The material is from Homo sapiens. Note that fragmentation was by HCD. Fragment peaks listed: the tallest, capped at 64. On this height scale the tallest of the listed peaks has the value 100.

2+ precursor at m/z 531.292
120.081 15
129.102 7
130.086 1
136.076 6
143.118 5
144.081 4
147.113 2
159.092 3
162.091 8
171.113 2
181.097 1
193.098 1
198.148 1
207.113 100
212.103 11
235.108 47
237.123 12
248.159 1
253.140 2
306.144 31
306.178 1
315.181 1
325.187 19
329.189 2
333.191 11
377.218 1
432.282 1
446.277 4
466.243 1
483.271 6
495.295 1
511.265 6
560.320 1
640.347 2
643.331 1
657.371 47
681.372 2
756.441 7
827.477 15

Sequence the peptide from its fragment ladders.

The precursor appears at m/z 531.292 with charge 2+; its neutral mass is 1060.569 Da.

Take water plus a proton (19.018) as the start and read the y series from the C-terminus:
y1 147.113: +128.095 = K
y2 333.191: +186.078 = W
y3 446.277: +113.086 = L/I
y4 560.320: +114.043 = N
y5 657.371: +97.051 = P
y6 756.441: +99.070 = V
y7 827.477: +71.036 = A
From the last y ion to the whole peptide (MH+): 234.10 = a gap that may be A + Y, or F + S, or H + P (this step gives no order)

b ions: N-terminus first, starting mass one proton (1.007):
b2 235.108: +234.101 = a gap that may be A + Y, or F + S, or H + P (this step gives no order)
b3 306.144: +71.036 = A

That gives <234.101>AVPNLWK; these steps do not settle the rest. Read L as L or I.

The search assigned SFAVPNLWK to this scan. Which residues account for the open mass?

234.101 Da is SF, whose residues add up to 234.100.
Peptide mass: 1060.571 Da (calculated).

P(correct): 0.99
Fragment assignments: y1 (147.11), y2 (333.19), y3 (446.28), y4 (560.32), y5 (657.37), y5^2+ (329.19), y6 (756.44), y7 (827.48), b2 (235.11), b3 (306.14), y1-H2O (129.10), y1-NH3 (130.09), y2-H2O (315.18), y5-NH3 (640.35), a2 (207.11), int(AV-CO) (143.12), int(AV) (171.11), int(PN) (212.10), int(PNL) (325.19), int(PNLW) (511.27), imm(F) (120.08), imm(W) (159.09)